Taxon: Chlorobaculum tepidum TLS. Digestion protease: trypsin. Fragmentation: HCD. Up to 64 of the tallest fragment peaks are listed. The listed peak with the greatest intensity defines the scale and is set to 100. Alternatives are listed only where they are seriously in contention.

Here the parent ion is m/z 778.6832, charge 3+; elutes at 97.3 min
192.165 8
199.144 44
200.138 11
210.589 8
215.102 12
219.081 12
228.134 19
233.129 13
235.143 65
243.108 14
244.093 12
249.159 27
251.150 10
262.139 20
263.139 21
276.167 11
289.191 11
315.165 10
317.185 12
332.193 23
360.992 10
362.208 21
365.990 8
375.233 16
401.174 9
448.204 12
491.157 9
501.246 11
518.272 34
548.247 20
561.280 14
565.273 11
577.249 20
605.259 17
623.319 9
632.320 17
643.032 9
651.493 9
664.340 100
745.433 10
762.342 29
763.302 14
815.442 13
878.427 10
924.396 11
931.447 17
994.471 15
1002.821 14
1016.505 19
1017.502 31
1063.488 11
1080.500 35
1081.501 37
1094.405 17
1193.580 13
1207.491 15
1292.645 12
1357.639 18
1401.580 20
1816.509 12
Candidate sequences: {"YVQNITDVGHLTDDADEGEDK": "very likely"}
Calculated mass: 2333.0295 Da | Bond coverage: 8 of 20 | Protein: Cysteine--tRNA ligase (cysS, Q8KAK2) | Position in protein: 69-89 | Protein's organism: Chlorobaculum tepidum | Measured neutral mass: 2333.028 Da | Order taken from the database: Y1-V2, Q3-V8, G9-H10, T12-D14, A15-D16, G18-E19, D20-K21
Peak annotations:
262.139 y2
448.204 y4
577.249 y5
763.302 y7
1094.405 y10
1207.491 y11
1401.580 y13
263.139 b2
235.143 a2
Probably co-isolated: VVYLSDGEM(ox)AVVTR, charge 2, m/z 777.89; its peaks: b2 199.144, y2 276.167, b3 362.208, y3 375.233, y10 1080.500, y11 1193.580